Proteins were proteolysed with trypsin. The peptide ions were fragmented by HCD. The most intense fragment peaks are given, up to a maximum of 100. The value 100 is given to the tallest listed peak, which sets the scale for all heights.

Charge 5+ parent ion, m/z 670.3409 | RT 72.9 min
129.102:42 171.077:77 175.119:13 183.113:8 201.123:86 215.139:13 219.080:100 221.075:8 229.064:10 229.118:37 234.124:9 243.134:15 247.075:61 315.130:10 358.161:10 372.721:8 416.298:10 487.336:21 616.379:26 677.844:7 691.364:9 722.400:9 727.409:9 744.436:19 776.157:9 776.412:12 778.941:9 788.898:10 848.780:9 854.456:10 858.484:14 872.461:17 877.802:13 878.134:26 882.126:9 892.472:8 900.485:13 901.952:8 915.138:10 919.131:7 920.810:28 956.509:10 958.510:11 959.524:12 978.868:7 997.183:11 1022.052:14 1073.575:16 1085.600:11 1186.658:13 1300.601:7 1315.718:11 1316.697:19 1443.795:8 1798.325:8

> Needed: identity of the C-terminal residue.
R, arginine.

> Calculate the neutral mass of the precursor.
Take the m/z, subtract 1.00728, multiply what remains by 5, and you get 3346.668 Da.

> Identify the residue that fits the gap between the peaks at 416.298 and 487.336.
Here the gap is 71.038, a match for alanine (A) with its residue mass of 71.037.

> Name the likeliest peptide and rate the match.
DMIDLEANFEKIENELKEINTNQEALKR (99%)

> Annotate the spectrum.
y1 = 175.12, y3 = 416.30, y4 = 487.34, y5 = 616.38, y6 = 744.44, y6^2 = 372.72, y7 = 858.48, y8 = 959.52, y9 = 1073.58, y10 = 1186.66, y12 = 1443.80, y12^2 = 722.40, y13^2 = 778.94, y15^2 = 900.49, y18^2 = 1085.60, y22^3 = 877.80, y23^3 = 920.81, y24^3 = 958.51, b2 = 247.08, y6-NH3 = 727.41, b2-H2O = 229.06, a2 = 219.08, internal ID-CO = 201.12, internal LE-CO = 215.14, internal ID = 229.12, internal LE = 243.13, internal EAN = 315.13, internal DLE = 358.16, y22^3+i = 878.13